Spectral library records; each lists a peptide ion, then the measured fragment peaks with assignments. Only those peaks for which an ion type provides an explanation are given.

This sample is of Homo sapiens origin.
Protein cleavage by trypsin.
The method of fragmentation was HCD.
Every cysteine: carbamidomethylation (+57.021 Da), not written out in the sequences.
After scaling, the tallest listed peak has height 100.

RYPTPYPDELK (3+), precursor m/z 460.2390
- 101.1082|2% "imm(K)"
- 102.0553|15% "imm(E)"
- 112.0868|3% "imm(R-NH3)"
- 129.1023|21% "y1-H2O"
- 130.0862|16% "y1-NH3"
- 136.0758|18% "imm(Y)"
- 147.1129|29% "y1"
- 185.0923|7% "internal-PD-CO"
- 213.0869|26% "internal-PD"
- 233.1286|20% "internal-YP-CO"
- 245.0765|9% "internal-DE"
- 250.6346|11% "b4-H2O 2+"
- 260.1970|21% "y2"
- 261.1232|10% "internal-YP"
- 292.1765|9% "a2"
- 299.1594|8% "b5-H2O 2+"
- 301.1620|12% "y5 2+"
- 320.1713|62% "b2"
- 342.1296|44% "internal-PDE"
- 358.1617|2% "internal-DEL"
- 371.2285|9% "y3-H2O"
- 389.2378|12% "y3"
- 455.2135|20% "internal-PDEL"
- 473.2236|2% "y8-NH3 2+"
- 490.2770|11% "a4"
- 500.2610|55% "b4-H2O"
- 504.2693|14% "y4"
- 518.2717|100% "b4"
- 601.3189|92% "y5"
- 615.3145|3% "b5"
- 750.3934|3% "a6"
- 764.3764|13% "y6"
- 778.3914|3% "b6"
- 861.4240|14% "y7"
How sure: almost certain

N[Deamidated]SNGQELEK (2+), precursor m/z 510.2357
- 101.0714|8% "imm(Q)"
- 102.0553|10% "imm(E)"
- 129.1024|25% "y1-H2O"
- 130.0865|24% "y1-NH3"
- 147.1129|75% "y1"
- 175.0714|58% "a2"
- 185.0560|14% "b2-H2O"
- 186.0877|5% "internal-GQ"
- 202.0821|8% "internal-SN"
- 203.0664|51% "b2"
- 258.1448|20% "y2-H2O"
- 276.1555|34% "y2"
- 299.0988|24% "b3-H2O"
- 317.1093|8% "b3"
- 374.1299|10% "b4"
- 389.2390|24% "y3"
- 409.2068|16% "y7 2+"
- 452.7238|8% "y8 2+"
- 500.2705|8% "y4-H2O"
- 501.2297|15% "precursor-H2O 2+"
- 501.7225|26% "precursor-NH3 2+"
- 518.2815|24% "y4"
- 646.3414|17% "y5"
- 703.3623|100% "y6"
- 800.3788|16% "y7-NH3"
- 817.4054|86% "y7"
- 887.4100|13% "y8-NH3"
- 904.4398|21% "y8"
How sure: almost certain

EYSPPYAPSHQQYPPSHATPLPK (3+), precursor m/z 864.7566
- 110.0721|31% "imm(H)"
- 129.1027|20% "y1-H2O"
- 136.0761|24% "imm(Y)"
- 147.1132|20% "y1"
- 226.1552|17% "y2-H2O"
- 244.1665|77% "y2"
- 265.1190|54% "a2"
- 275.1033|19% "b2-H2O"
- 293.1137|24% "b2"
- 362.1367|18% "b3-H2O"
- 429.2142|17% "internal-PPYA"
- 454.3032|31% "y4"
- 522.7969|63% "y10 2+"
- 738.3784|99% "y20 3+"
- 741.3362|15% "internal-PSHQQY"
- 767.3909|12% "y21 3+"
- 892.9625|55% "y16 2+"
- 928.4812|29% "y17 2+"
- 947.5329|21% "y9"
- 1010.0151|14% "y18 2+"
- 1044.5873|100% "y10"
- 1058.5367|59% "y19 2+"
- 1107.0616|51% "y20 2+"
- 1150.5796|18% "y21 2+"
- 1207.6582|15% "y11"
How sure: almost certain

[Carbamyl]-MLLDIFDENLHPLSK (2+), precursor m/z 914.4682
- 104.0536|10% "imm(M)"
- 110.0718|13% "imm(H)"
- 120.0814|21% "imm(F)"
- 129.1027|21% "y1-H2O"
- 147.0590|16% "a1"
- 147.1133|15% "y1"
- 175.0541|86% "b1"
- 201.1235|15% "internal-LS"
- 227.1759|8% "internal-LL"
- 229.1189|9% "internal-LD"
- 234.1456|21% "y2"
- 288.1384|100% "b2"
- 342.2031|47% "internal-LLD"
- 401.2224|22% "b3"
- 444.2826|70% "y4"
- 516.2496|33% "b4"
- 563.3331|9% "y5-H2O"
- 581.3416|15% "y5"
- 937.5089|15% "y8"
- 1052.5408|32% "y9"
- 1199.6093|61% "y10"
- 1312.6958|17% "y11"
- 1427.7222|32% "y12"
- 1540.8036|12% "y13"
How sure: almost certain